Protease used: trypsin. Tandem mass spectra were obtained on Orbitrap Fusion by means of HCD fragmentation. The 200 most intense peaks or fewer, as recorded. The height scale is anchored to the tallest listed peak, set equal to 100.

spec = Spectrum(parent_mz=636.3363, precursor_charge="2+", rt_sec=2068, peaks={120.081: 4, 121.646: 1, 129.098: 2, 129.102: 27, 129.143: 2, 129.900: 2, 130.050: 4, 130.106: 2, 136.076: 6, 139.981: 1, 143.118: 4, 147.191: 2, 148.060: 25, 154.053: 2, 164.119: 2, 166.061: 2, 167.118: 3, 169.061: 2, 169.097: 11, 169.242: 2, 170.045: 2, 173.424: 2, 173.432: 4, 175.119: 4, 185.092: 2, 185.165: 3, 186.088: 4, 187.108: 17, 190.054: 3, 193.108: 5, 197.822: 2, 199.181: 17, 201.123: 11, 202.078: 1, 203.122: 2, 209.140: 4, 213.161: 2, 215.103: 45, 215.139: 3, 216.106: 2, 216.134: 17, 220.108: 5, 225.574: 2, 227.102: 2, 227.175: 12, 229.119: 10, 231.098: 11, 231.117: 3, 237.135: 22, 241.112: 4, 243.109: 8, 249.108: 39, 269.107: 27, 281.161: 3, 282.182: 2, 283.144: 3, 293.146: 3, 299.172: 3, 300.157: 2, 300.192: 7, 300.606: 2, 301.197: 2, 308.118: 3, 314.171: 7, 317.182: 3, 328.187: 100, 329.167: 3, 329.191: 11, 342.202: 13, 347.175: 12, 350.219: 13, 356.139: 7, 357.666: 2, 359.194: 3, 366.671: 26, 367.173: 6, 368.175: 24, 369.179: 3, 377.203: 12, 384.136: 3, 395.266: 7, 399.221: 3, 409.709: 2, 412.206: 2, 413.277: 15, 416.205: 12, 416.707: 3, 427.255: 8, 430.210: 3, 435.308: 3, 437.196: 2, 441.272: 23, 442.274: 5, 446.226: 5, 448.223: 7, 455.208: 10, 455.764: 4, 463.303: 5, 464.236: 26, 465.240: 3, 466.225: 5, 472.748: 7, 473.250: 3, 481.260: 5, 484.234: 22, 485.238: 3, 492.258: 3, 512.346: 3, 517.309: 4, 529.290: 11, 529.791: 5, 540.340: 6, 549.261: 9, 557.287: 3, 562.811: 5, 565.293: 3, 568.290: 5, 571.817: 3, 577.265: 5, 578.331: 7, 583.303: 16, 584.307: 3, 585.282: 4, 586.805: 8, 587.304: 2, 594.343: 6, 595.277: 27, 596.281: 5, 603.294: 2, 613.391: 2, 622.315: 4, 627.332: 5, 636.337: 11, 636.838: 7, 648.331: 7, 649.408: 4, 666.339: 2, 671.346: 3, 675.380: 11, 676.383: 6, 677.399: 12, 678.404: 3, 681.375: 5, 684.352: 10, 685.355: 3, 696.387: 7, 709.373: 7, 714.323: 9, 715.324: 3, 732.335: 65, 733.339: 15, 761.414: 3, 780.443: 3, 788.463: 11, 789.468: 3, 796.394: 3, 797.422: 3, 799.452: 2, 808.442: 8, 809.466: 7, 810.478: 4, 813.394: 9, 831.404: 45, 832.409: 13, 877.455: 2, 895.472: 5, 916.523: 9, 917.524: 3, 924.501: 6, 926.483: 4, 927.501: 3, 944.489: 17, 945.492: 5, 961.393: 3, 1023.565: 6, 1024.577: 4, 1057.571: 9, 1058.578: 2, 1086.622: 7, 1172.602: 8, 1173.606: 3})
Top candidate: VDLIVHMSKTE - 0.99
Modifications: none; Molecular formula: C55H94N14O18S; Calculated monoisotopic mass: 1270.6591 Da; Precursor error: -0.8 ppm; Explained intensity: 72%; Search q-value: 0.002; Protein match: Glyceraldehyde-3-phosphate dehydrogenase (A3FMH0); Location: 327-337; Organism: Beta vulgaris; Precursor neutral mass: 1270.658 Da; Peptide ends: one end was not made by the enzyme
Interpreted peaks:
ion	m/z
y1-H2O	130.05
y1	148.06
int. IV-CO	185.17
a2	187.11
int. LI-CO	199.18
int. DL-CO	201.12
int. VH-CO	209.14
int. IV	213.16
b2	215.10
b2 isotope	216.11
int. SK	216.13
int. LI	227.18
int. DL	229.12
y2-H2O	231.10
int. VH	237.14
int. HM-CO	241.11
y2	249.11
int. HM	269.11
int. SKT-H2O	299.17
a3	300.19
a3 isotope	301.20
int. SKT	317.18
b3	328.19
int. MSK-H2O	329.17
b3 isotope	329.19
int. DLI	342.20
int. MSK	347.18
int. IVH	350.22
int. HMS	356.14
y6-H2O^2+	357.67
y3-H2O	359.19
y6^2+	366.67
y6^2+ isotope	367.17
int. VHM	368.18
int. VHM isotope	369.18
y3	377.20
a4	413.28
y7^2+	416.21
y7^2+ isotope	416.71
b4	441.27
b4 isotope	442.27
y4-H2O	446.23
int. MSKT	448.22
int. VHMS	455.21
int. LIVH	463.30
y4	464.24
y4 isotope	465.24
y8^2+	472.75
y8^2+ isotope	473.25
int. IVHM	481.26
int. HMSK	484.23
int. HMSK isotope	485.24
a5	512.35
y9^2+	529.29
y9^2+ isotope	529.79
b5	540.34
b10^2+	562.81
y5-H2O	577.27
y10^2+	586.81
y10^2+ isotope	587.30
y5	595.28
y5 isotope	596.28
parent-H2O^2+	627.33
parent^2+	636.34
parent^2+ isotope	636.84
a6	649.41
b6	677.40
b6 isotope	678.40
y6-H2O	714.32
y6-H2O isotope	715.32
y6	732.34
y6 isotope	733.34
a7	780.44
b7	808.44
y7-H2O	813.39
y7	831.40
y7 isotope	832.41
b8-H2O	877.46
b8	895.47
y8-H2O	926.48
y8	944.49
y8 isotope	945.49
b9	1023.57
b9 isotope	1024.58
y9	1057.57
y9 isotope	1058.58
y10	1172.60
y10 isotope	1173.61